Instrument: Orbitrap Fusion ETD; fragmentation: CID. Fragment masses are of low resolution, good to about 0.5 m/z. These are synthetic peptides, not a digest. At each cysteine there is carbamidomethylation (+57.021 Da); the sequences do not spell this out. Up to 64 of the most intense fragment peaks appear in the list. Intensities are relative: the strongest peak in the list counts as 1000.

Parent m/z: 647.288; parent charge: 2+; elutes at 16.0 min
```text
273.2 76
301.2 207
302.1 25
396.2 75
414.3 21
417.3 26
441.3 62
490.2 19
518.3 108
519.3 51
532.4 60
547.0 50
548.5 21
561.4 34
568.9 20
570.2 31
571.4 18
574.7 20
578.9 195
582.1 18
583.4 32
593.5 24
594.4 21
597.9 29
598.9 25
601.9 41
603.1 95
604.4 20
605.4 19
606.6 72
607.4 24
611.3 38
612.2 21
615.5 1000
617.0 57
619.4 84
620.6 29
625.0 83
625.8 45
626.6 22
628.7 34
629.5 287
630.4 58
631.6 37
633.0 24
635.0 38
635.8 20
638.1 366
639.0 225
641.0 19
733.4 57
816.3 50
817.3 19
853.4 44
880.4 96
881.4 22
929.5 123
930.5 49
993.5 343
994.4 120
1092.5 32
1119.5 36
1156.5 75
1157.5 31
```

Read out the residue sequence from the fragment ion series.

Precursor (2+) at m/z 647.288: neutral mass 1292.561 Da.

y ions, from the C-terminus, starting at water plus a proton (19.018):
y(n) 441.3: +422.3 = a stretch of undetermined residues
y(n) 570.2: +128.9 = E
y(n) 733.4: +163.2 = Y
y(n) 880.4: +147.0 = a gap consistent with F, or M(+15.99)
y(n) 993.5: +113.1 = L/I
y(n) 1156.5: +163.0 = Y
From the final y ion to the whole peptide (MH+): 137.1 = H

b-ion series, N-terminus onward, starting at 1.007 (a proton):
b2 301.2: +300.2 = a gap (could be H + Y, or N + W, in either order)
b3 414.3: +113.1 = L/I
b4 561.4: +147.1 = a gap consistent with F, or M(+15.99)
b6 853.4: +292.0 = a gap (could be E + Y, in either order)
b8 1119.5: +266.1 = a gap (could be E + H, in either order)
Final b -> MH+ less water: 156.1 = R

Reading, N- to C-terminus: HYL<gap 147.1>YE<gap 266.1>R (unresolved stretches are given as masses). L stands for leucine or isoleucine, which have the same mass.

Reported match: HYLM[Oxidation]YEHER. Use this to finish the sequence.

The gap of 147.1 is M[Oxidation], calculated 147.035.
The gap of 266.1 is HE, calculated 266.102.
Calculated mass 1292.561 Da; observed 1292.561 Da.

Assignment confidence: high
Peak labels:
ion	m/z
y3	441.3
y4	570.2
y5	733.4
y6	880.4
y7	993.5
y8	1156.5
y8++	578.9
b2	301.2
b3	414.3
b4	561.4
b6	853.4
b8	1119.5
b3-H2O	396.2
a2	273.2
prec-H2O++	638.1
y6 iso1	881.4
y7 iso1	994.4
y8 iso1	1157.5